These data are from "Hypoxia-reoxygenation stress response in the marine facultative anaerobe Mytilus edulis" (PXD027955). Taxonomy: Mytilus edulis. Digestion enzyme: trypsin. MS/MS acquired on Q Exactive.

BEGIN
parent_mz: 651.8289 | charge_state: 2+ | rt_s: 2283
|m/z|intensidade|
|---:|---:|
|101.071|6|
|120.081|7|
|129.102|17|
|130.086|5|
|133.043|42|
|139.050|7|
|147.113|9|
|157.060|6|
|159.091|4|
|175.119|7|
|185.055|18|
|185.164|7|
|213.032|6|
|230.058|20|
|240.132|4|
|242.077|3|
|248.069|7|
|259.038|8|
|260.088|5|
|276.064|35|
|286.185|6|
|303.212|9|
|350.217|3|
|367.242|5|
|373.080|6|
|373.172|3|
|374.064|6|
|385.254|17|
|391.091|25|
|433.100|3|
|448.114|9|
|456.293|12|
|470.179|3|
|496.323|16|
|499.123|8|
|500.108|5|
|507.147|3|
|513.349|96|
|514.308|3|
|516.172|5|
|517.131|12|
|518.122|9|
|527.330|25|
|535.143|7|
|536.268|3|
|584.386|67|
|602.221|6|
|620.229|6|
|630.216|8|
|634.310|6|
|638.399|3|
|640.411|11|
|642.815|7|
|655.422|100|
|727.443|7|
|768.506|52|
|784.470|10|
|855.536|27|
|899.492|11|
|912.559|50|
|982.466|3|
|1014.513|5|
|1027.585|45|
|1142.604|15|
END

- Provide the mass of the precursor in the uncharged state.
  The m/z less the proton mass (1.00728), all multiplied by 2, is 1301.643 Da.

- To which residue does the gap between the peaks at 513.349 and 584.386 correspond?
  That is a gap of 71.037, so it matches alanine (A) (residue mass 71.037).

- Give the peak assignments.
  y1 (147.113), y2 (303.212), y4 (513.349), y5 (584.386), y6 (655.422), y7 (768.506), y8 (855.536), y9 (912.559), y10 (1027.585), y11 (1142.604), b2 (276.064), b3 (391.091), b4 (448.114), b5 (535.143), y1-18 (129.102), y1-17 (130.086), y2-17 (286.185), y4-17 (496.323), y6-17 (638.399), b3-18 (373.080), b5-18 (517.131), b6-18 (630.216), a1 (133.043), a2 (248.069), a5 (507.147), precursor-18(2+) (642.815), internal-AAP (240.132), internal-DGS-18 (242.077), internal-DGS (260.088), internal-PIR (367.242), internal-DGSL (373.172)

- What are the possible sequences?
  C[Carbamidomethyl]DDGSLAAPIRK (almost certain, 99%)

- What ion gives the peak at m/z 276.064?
  m/z 276.064 represents b2, namely the first 2 residues (CD), charge 1+.